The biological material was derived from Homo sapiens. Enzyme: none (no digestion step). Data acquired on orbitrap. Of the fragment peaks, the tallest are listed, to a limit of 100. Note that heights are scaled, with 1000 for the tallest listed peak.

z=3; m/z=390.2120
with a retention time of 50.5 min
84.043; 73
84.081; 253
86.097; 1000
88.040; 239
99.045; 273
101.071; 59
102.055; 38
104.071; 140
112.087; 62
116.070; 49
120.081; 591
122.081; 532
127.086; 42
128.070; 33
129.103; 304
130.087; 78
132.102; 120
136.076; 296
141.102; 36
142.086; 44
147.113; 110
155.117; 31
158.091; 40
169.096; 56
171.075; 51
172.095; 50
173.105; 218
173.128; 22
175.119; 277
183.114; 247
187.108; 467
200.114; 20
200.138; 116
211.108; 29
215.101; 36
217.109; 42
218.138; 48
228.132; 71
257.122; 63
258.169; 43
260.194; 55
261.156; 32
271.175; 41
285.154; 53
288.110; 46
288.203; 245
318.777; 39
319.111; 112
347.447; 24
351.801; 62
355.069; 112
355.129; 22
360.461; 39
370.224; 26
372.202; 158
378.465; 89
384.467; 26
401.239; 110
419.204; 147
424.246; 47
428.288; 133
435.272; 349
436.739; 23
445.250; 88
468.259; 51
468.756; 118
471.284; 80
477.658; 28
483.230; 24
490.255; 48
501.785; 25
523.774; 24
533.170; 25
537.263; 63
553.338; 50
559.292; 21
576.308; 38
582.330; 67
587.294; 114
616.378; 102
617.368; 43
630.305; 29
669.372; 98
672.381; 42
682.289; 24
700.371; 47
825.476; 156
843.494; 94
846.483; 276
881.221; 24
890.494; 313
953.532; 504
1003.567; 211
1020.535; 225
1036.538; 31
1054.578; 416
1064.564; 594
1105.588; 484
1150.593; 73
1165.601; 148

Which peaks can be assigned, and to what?
175.12,y1 +R
288.20,y2 +L
435.27,y3 +F
218.14,y3^2
669.37,y5 +SF
825.48,y6 +R
953.53,y7 +Q
1054.58,y8 +T
587.29,b5
158.09,y1-NH3
271.18,y2-NH3
468.26,y7-H2O^2
468.76,y7-NH3^2
483.23,b4-NH3
559.29,a5
372.20,QRS internal
86.10,imm. L/I
101.07,imm. Q
112.09,imm. R-NH3
120.08,imm. F

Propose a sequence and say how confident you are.
  NTQRSFFLR (confidence 0.99)

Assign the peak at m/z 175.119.
mz=175.119; ion=y1; description=the last residue (R), charge 1+